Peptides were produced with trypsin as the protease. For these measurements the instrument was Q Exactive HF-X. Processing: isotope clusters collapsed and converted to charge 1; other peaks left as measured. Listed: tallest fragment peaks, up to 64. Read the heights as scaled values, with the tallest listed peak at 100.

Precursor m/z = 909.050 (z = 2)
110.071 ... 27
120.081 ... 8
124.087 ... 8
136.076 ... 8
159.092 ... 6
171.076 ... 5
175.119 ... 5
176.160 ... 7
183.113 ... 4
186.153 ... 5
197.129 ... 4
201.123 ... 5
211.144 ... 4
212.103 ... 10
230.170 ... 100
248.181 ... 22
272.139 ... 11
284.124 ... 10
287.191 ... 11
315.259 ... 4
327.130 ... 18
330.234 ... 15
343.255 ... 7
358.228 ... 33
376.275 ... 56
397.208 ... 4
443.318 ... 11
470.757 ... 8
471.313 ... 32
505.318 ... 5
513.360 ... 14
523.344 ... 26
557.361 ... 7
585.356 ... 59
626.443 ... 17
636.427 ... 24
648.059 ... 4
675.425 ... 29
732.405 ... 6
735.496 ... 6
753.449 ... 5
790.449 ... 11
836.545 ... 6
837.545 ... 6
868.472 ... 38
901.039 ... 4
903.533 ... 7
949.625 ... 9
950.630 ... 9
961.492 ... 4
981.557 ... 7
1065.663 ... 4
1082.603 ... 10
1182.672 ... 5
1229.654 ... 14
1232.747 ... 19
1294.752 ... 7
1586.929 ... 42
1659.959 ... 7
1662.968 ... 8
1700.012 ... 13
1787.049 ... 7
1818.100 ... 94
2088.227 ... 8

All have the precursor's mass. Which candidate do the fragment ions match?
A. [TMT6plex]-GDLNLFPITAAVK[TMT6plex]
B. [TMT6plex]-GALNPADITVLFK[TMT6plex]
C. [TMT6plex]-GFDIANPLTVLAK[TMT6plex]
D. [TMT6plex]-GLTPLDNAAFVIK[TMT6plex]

Candidate B. Ion types: b and y; matched: 2 for A, 16 for B, 2 for C and 5 for D.

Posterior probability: 99%
Assigned peaks: whole tag at 230.170, b4 at 585.356, y1 at 376.275, b7 at 868.472, b2 at 358.228, b3 at 471.313, y2 at 523.344, y3 at 636.427, y9 at 1232.747, a2 at 330.234, a3 at 443.318, b1 at 287.191, internal-PAD at 284.124, b9 at 1082.603, y6 M+1 at 950.630, y6 at 949.625, imm F at 120.081, a4 at 557.361, b8 at 981.557, b11 at 1294.752, y5 M+1 at 837.545, y4 at 735.496, y5 at 836.545, b6 at 753.449, internal-PADI at 397.208